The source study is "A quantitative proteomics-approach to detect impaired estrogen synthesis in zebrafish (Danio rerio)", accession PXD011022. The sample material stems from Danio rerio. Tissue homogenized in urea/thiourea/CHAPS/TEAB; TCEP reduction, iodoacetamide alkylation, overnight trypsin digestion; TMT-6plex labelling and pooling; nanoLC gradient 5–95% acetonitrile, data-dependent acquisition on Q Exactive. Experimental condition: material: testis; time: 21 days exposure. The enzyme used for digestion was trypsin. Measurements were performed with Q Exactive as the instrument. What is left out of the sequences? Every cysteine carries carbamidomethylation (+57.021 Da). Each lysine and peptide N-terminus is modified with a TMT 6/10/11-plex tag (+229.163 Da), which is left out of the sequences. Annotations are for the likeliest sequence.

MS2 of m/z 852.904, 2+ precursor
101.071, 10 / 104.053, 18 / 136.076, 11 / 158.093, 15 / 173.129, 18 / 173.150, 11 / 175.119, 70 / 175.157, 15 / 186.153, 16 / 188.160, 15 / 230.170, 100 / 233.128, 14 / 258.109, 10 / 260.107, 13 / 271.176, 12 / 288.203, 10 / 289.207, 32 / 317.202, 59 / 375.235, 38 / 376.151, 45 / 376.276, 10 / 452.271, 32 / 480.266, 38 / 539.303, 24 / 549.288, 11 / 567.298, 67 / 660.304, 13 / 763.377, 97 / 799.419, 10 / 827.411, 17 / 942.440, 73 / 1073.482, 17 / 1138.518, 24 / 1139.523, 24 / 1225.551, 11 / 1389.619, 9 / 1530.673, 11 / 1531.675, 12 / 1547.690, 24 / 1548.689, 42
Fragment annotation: 175.119 y1+ +R, 288.203 y2+ +I, 375.235 y3+ +S, 763.377 y6+ +MQE, 1138.518 y9+ +PYD, 1225.551 y10+ +S, 317.202 b1+ +S, 480.266 b2+ +Y, 567.298 b3+ +S, 827.411 b5+ +PY, 942.440 b6+ +D, 1073.482 b7+ +M, 158.093 y1-NH3+, 271.176 y2-NH3+, 549.288 b3-H2O+, 289.207 a1+, 452.271 a2+, 539.303 a3+, 799.419 a5+, 258.109 int(QE), 260.107 int(MQ), 376.151 int(PYD), 101.071 imm Q, 104.053 imm M, 136.076 imm Y, 230.170 cleaved tag, 1139.523 y9+ iso1
Interpretation: SYSPYDMQESIR (very strong)
Molecular formula: C71[13C]4H114N17[15N]O25S; Backbone bonds with an ion: 9 of 11; Protein: Annexin (anxa2a, Q804G9); Position in protein: 232-243; Precursor neutral mass: 1703.793 Da